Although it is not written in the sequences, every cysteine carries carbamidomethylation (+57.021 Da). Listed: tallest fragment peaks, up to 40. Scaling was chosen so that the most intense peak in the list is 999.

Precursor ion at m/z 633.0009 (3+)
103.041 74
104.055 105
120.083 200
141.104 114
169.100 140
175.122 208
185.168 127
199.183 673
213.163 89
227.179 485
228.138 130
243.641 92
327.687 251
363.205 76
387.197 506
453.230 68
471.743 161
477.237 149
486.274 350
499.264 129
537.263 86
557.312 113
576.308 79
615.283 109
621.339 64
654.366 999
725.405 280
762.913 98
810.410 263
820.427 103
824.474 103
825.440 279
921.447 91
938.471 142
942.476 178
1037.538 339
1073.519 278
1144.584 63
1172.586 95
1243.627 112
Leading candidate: SGLDGIRNEMVAPAPVDR
Probability: 99%
Modifications: none; Formula: C79H133N25O27S; Error: +15.0 ppm; Matched intensity: 49%; Cleavages seen: 9 of 17; Source protein: Glutamine synthetase (glnA, A0AAW8RGU0); Species: Carnobacterium divergens; Observed mass: 1895.981 Da; Residues the ladder does not order: S1-L3, G5-E9, P15-D17
Interpreted peaks:
* 104.055 = imm. M
* 141.104 = int(AP-CO)
* 169.100 = int(AP)
* 175.122 = y1
* 243.641 = y4++
* 327.687 = y6++
* 363.205 = y7++
* 471.743 = b9++
* 486.274 = y4
* 537.263 = b10++
* 557.312 = y5
* 654.366 = y6
* 725.405 = y7
* 762.913 = y14++
* 820.427 = y15++
* 824.474 = y8
* 942.476 = b9
* 1073.519 = b10
* 1172.586 = b11
* 1243.627 = b12
Looks chimeric with: IIVQSFVGGTDK (2+, m/z 632.36): b2 227.179, y5 477.237, y6 576.308, y8 810.410, y9 938.471, y10 1037.538

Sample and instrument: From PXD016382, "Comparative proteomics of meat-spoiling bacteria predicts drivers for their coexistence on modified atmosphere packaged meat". The sample: material: bacterial cells; medium: meat simulation medium; time: exponential growth phase. Proteolysis was carried out with trypsin. Recorded with HCD fragmentation (instrument: Q Exactive HF-X).